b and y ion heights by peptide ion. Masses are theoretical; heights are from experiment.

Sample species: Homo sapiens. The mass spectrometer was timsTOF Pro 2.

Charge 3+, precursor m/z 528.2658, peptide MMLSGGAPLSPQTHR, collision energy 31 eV
263.088 37 b2
319.672 36 y5 2+
413.226 45 y3
463.204 48 b4
468.257 91 y8 2+
541.284 49 y4
560.797 37 y11 2+
577.247 22 b6
604.313 53 y12 2+
638.337 46 y5
648.284 42 b7
660.855 60 y13 2+
725.369 76 y6
726.375 31 y14 2+
745.337 65 b8
838.453 100 y7
858.421 46 b9
935.506 70 y8
945.453 25 b10
1006.543 21 y9
1063.564 42 y10
1120.586 37 y11
1207.618 61 y12

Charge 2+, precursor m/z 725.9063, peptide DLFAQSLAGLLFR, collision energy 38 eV
229.118 77 b2
322.187 48 y2
376.187 33 b3
435.271 35 y3
447.224 52 b4
548.355 12 y4
575.282 47 b5
605.377 76 y5
662.314 39 b6
676.414 57 y6
789.498 92 y7
876.530 64 y8
1004.589 69 y9
1016.541 33 b10
1075.626 100 y10
1222.694 14 y11

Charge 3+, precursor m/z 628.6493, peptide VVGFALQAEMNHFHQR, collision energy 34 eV
303.178 12 y2
440.236 42 y3
549.749 14 y8 2+
585.267 17 y9 2+
587.305 8 y4
649.296 16 y10 2+
705.838 19 y11 2+
724.364 24 y5
741.357 17 y12 2+
814.891 12 y13 2+
838.407 11 y6
843.402 100 y14 2+
892.936 17 y15 2+
969.447 10 y7
1098.490 8 y8
1169.527 12 y9
1297.585 5 y10
1410.670 9 y11

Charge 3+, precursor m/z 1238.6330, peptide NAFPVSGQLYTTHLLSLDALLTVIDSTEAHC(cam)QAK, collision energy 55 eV
333.156 74 b3
714.335 41 y6
843.378 31 y7
878.949 88 y16 2+
944.425 100 y8
1071.565 62 b20 2+
1146.484 53 y10
1218.134 7 y22 2+
1259.568 20 y11
1279.632 7 b12
1529.775 7 b14

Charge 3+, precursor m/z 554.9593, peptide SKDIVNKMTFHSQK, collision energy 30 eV
216.134 56 b2
582.808 81 b10 2+
724.372 73 y12 2+
747.378 100 y6
1120.557 38 y9
1516.758 8 b13

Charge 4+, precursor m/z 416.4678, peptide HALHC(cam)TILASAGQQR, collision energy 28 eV
310.142 65 b5 2+
360.666 54 b6 2+
431.236 15 y3
488.258 100 y4
559.295 48 y5
619.277 35 b5
646.327 29 y6
717.364 10 y7
833.409 17 b7

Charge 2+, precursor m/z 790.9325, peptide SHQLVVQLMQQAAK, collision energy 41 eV
225.098 100 b2
353.157 80 b3
417.246 76 y4
466.241 78 b4
545.304 41 y5
565.309 76 b5
664.378 67 b6
676.345 87 y6
789.429 68 y7
792.436 60 b7
905.520 69 b8
917.487 61 y8
1016.556 45 y9
1036.561 54 b9
1115.624 68 y10
1164.619 30 b10
1228.708 58 y11
1356.767 49 y12

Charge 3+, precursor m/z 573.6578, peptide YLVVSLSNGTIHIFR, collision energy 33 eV
277.155 28 b2
322.187 97 y2
435.271 56 y3
475.292 60 b4
522.783 56 y9 2+
572.330 100 y4
579.325 91 y10 2+
622.841 84 y11 2+
672.375 56 y12 2+
685.414 52 y5
721.909 73 y13 2+
778.451 6 y14 2+
786.462 31 y6
843.484 30 y7
876.483 35 b8
933.504 13 b9
957.526 27 y8
1044.558 61 y9
1157.643 58 y10
1244.675 73 y11

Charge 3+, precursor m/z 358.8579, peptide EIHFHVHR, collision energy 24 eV
243.134 4 b2
274.656 30 y4 2+
312.178 81 y2
332.664 68 b5 2+
348.190 79 y5 2+
380.193 62 b3
411.246 50 y3
416.720 67 y6 2+
473.262 52 y7 2+
527.261 39 b4
548.305 100 y4
664.320 20 b5
695.374 72 y5